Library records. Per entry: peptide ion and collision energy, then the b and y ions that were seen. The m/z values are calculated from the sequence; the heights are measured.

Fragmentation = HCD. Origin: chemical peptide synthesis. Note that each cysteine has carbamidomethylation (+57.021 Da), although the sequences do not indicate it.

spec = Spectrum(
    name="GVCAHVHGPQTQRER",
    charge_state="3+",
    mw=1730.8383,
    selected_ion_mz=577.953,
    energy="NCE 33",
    mz=np.array([157.097, 175.119, 317.128, 486.254, 525.224, 554.784, 604.318, 624.292, 672.848, 708.366, 761.351, 788.381]),
    abundance=np.array([0.13, 0.20, 0.19, 0.43, 0.09, 0.76, 0.77, 0.07, 0.79, 0.80, 0.07, 1.00]),
    ion=["b2", "y1", "b3", "y8^2+", "b5", "y9^2+", "y10^2+", "b6", "y11^2+", "y12^2+", "b7", "y13^2+"]
)

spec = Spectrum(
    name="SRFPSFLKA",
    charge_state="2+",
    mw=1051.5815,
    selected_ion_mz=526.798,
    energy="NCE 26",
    mz=np.array([218.150, 244.140, 331.234, 361.685, 391.209, 418.227, 482.274, 575.294, 662.387, 722.362, 809.456, 835.446]),
    abundance=np.array([0.28, 0.02, 0.04, 0.01, 0.02, 0.03, 0.04, 0.05, 0.02, 0.34, 0.02, 1.00]),
    ion=["y2", "b2", "y3", "b6^2+", "b3", "b7^2+", "b8^2+", "b5", "y6", "b6", "y7", "b7"]
)

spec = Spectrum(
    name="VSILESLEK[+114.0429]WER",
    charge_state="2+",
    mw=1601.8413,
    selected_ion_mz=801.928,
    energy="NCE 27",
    mz=np.array([175.119, 187.108, 300.192, 304.162, 413.276, 490.241, 542.318, 652.336, 708.878, 732.379, 752.394, 861.421, 974.505, 1061.537, 1190.580, 1303.664]),
    abundance=np.array([0.27, 0.20, 0.22, 0.10, 0.12, 0.25, 0.17, 0.34, 0.22, 0.32, 0.35, 0.63, 0.32, 1.00, 0.97, 0.49]),
    ion=["y1", "b2", "b3", "y2", "b4", "y3", "b5", "y9^2+", "y10^2+", "y4", "y11^2+", "y5", "y6", "y7", "y8", "y9"]
)

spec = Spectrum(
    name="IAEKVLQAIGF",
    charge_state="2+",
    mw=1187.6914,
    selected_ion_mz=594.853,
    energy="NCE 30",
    mz=np.array([166.086, 185.128, 223.108, 314.171, 336.192, 391.742, 407.229, 427.261, 442.266, 535.287, 541.334, 648.372, 654.419, 782.477, 853.514, 875.535, 966.598, 1004.578, 1023.620, 1075.615]),
    abundance=np.array([0.52, 0.26, 1.00, 0.05, 0.13, 0.20, 0.04, 0.35, 0.07, 0.06, 0.15, 0.01, 0.15, 0.22, 0.88, 0.02, 0.20, 0.06, 0.05, 0.04]),
    ion=["y1", "b2", "y2", "b3", "y3", "b7^2+", "y4", "b8^2+", "b4", "y5", "b5", "y6", "b6", "b7", "b8", "y8", "b9", "y9", "b10", "y10"]
)

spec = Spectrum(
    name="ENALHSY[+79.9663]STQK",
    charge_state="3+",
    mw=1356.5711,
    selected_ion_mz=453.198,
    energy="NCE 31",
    mz=np.array([147.113, 244.093, 275.171, 376.219, 397.160, 428.214, 448.171, 463.251, 465.689, 522.232, 557.750, 614.772, 706.281, 793.313, 930.372]),
    abundance=np.array([0.22, 0.04, 0.08, 0.12, 0.05, 0.03, 0.05, 0.29, 1.00, 0.24, 0.35, 0.09, 0.12, 0.44, 0.11]),
    ion=["y1", "b2", "y2", "y3", "y6^2+", "b4", "b7^2+", "y4", "y7^2+", "y8^2+", "y9^2+", "y10^2+", "y5", "y6", "y7"]
)

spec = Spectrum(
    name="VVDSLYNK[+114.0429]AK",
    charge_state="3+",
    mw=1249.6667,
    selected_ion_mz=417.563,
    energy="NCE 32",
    mz=np.array([147.113, 199.144, 218.150, 314.171, 401.203, 460.288, 514.287, 574.331, 737.394, 850.478, 937.510, 1052.537]),
    abundance=np.array([0.18, 0.40, 0.32, 0.22, 0.16, 0.58, 0.04, 0.91, 1.00, 0.18, 0.16, 0.10]),
    ion=["y1", "b2", "y2", "b3", "b4", "y3", "b5", "y4", "y5", "y6", "y7", "y8"]
)

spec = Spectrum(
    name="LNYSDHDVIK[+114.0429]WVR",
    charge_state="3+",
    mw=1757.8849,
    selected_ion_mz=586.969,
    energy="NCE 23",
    mz=np.array([175.119, 228.134, 274.187, 351.706, 391.198, 408.248, 423.175, 457.782, 460.267, 472.709, 529.251, 583.825, 641.339, 650.320, 684.855, 702.405, 743.360, 766.386, 792.894, 815.489, 823.408, 845.342, 914.557, 944.411, 1057.495]),
    abundance=np.array([0.04, 0.26, 0.03, 0.05, 0.03, 0.05, 0.02, 0.03, 0.12, 0.03, 0.02, 0.04, 0.04, 0.06, 0.26, 0.13, 0.03, 1.00, 0.02, 0.03, 0.54, 0.02, 0.01, 0.06, 0.04]),
    ion=["y1", "b2", "y2", "y4^2+", "b3", "y5^2+", "b7^2+", "y6^2+", "y3", "b8^2+", "b9^2+", "y8^2+", "y9^2+", "b10^2+", "y10^2+", "y4", "b11^2+", "y11^2+", "b12^2+", "y5", "y12^2+", "b7", "y6", "b8", "b9"]
)

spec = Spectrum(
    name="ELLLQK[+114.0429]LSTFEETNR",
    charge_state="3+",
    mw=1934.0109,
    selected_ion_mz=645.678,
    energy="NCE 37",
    mz=np.array([175.119, 243.134, 289.162, 356.218, 390.210, 398.185, 519.252, 597.361, 648.295, 669.836, 733.865, 795.363, 839.499, 896.411, 983.443, 1096.527, 1338.665, 1466.723]),
    abundance=np.array([0.14, 0.52, 0.07, 0.27, 0.32, 0.02, 0.49, 0.11, 0.72, 0.04, 0.02, 0.60, 0.02, 0.43, 1.00, 0.55, 0.14, 0.02]),
    ion=["y1", "b2", "y2", "b3", "y3", "y6^2+", "y4", "b5", "y5", "y10^2+", "y11^2+", "y6", "b6", "y7", "y8", "y9", "y10", "y11"]
)

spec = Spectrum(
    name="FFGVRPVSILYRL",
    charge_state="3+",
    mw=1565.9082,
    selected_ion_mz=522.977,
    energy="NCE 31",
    mz=np.array([132.102, 295.144, 402.232, 451.266, 558.848, 564.350, 608.382, 636.893, 677.434, 710.427, 764.466, 803.456, 890.488, 960.588]),
    abundance=np.array([0.02, 0.04, 0.02, 0.04, 0.02, 0.05, 0.02, 1.00, 0.01, 0.36, 0.02, 0.04, 0.02, 0.03]),
    ion=["y1", "b2", "b7^2+", "y3", "y9^2+", "y4", "y10^2+", "y11^2+", "y5", "y12^2+", "y6", "b7", "b8", "y8"]
)

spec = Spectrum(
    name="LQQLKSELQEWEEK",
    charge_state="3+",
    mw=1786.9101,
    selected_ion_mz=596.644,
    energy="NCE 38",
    mz=np.array([147.113, 242.150, 276.155, 370.208, 405.198, 483.293, 591.277, 653.320, 709.862, 720.320, 756.888, 821.410, 827.462, 848.378, 940.546, 961.463, 1090.505, 1177.537, 1305.632, 1418.716]),
    abundance=np.array([0.47, 1.00, 0.70, 0.37, 0.29, 0.09, 0.71, 0.15, 0.05, 0.50, 0.07, 0.06, 0.17, 0.30, 0.05, 0.49, 0.13, 0.44, 0.17, 0.04]),
    ion=["y1", "b2", "y2", "b3", "y3", "b4", "y4", "y10^2+", "y11^2+", "y5", "b12^2+", "b13^2+", "b7", "y6", "b8", "y7", "y8", "y9", "y10", "y11"]
)

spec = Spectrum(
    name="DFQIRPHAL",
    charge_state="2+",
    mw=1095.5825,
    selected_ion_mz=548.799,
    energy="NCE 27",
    mz=np.array([132.102, 203.139, 263.103, 340.198, 391.161, 417.751, 437.251, 447.733, 483.251, 491.285, 593.352, 660.346, 706.436, 757.399, 834.494, 894.458]),
    abundance=np.array([0.09, 0.23, 0.24, 0.08, 0.26, 0.36, 0.31, 1.00, 0.67, 0.33, 0.53, 0.44, 0.75, 0.08, 0.65, 0.38]),
    ion=["y1", "y2", "b2", "y3", "b3", "y7^2+", "y4", "b7^2+", "b8^2+", "y8^2+", "y5", "b5", "y6", "b6", "y7", "b7"]
)

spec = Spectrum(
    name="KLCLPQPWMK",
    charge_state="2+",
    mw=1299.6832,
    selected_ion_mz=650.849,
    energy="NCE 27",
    mz=np.array([147.113, 242.186, 278.153, 370.710, 393.702, 402.217, 419.236, 464.233, 512.276, 515.301, 561.285, 577.796, 586.801, 689.344, 740.412, 786.397, 837.465, 899.481, 1023.544, 1059.511, 1154.585, 1172.595]),
    abundance=np.array([0.20, 0.18, 0.27, 0.07, 0.01, 0.11, 0.09, 0.05, 0.09, 0.32, 0.61, 0.04, 0.05, 0.02, 0.41, 1.00, 0.03, 0.29, 0.25, 0.74, 0.22, 0.44]),
    ion=["y1", "b2", "y2", "b6^2+", "y6^2+", "b3", "b7^2+", "y3", "b8^2+", "b4", "y4", "b9^2+", "y9^2+", "y5", "b6", "y6", "b7", "y7", "b8", "y8", "b9", "y9"]
)

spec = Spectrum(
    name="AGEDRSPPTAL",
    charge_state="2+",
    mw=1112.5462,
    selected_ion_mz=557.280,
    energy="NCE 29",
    mz=np.array([132.102, 203.139, 357.164, 401.239, 405.691, 456.215, 491.733, 498.292, 529.237, 616.269, 713.321, 911.422, 982.459]),
    abundance=np.array([0.36, 0.66, 0.40, 0.18, 0.32, 0.40, 0.72, 0.19, 0.08, 0.48, 0.09, 1.00, 0.53]),
    ion=["y1", "y2", "b7^2+", "y4", "b8^2+", "b9^2+", "b10^2+", "y5", "b5", "b6", "b7", "b9", "b10"]
)

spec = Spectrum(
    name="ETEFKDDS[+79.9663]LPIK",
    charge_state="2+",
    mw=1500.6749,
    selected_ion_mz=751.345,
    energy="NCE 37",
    mz=np.array([147.113, 231.098, 260.197, 357.250, 360.140, 470.334]),
    abundance=np.array([0.93, 0.23, 0.35, 1.00, 0.15, 0.12]),
    ion=["y1", "b2", "y2", "y3", "b3", "y4"]
)